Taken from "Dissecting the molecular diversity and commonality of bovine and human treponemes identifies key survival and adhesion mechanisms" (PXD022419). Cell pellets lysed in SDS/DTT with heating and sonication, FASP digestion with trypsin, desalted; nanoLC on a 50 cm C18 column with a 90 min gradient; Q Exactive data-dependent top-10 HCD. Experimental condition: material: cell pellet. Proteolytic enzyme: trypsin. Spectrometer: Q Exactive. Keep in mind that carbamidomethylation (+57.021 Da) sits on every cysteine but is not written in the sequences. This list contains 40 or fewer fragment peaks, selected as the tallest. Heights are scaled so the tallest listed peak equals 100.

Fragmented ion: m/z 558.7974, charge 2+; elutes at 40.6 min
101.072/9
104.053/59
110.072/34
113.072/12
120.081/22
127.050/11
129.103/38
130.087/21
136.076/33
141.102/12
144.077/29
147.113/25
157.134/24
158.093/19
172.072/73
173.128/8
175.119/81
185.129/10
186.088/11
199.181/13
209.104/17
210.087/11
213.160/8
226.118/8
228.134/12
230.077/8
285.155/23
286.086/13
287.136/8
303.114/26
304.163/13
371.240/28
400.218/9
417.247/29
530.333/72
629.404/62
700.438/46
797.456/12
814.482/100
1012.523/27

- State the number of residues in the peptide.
  10 residues in total.

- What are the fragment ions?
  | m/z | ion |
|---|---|
| 104.053 | immonium M |
| 144.077 | a2 |
| 158.093 | y1-NH3 |
| 172.072 | b2 |
| 175.119 | y1 |
| 186.088 | internal NA |
| 213.160 | internal VI |
| 285.155 | internal NAV |
| 286.086 | b3-NH3 |
| 287.136 | y2-NH3 |
| 303.114 | b3 |
| 304.163 | y2 |
| 400.218 | y3-NH3 |
| 417.247 | y3 |
| 530.333 | y4 |
| 629.404 | y5 |
| 700.438 | y6 |
| 797.456 | y7-NH3 |
| 814.482 | y7 |

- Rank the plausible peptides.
  * NGMNAVILER	almost certain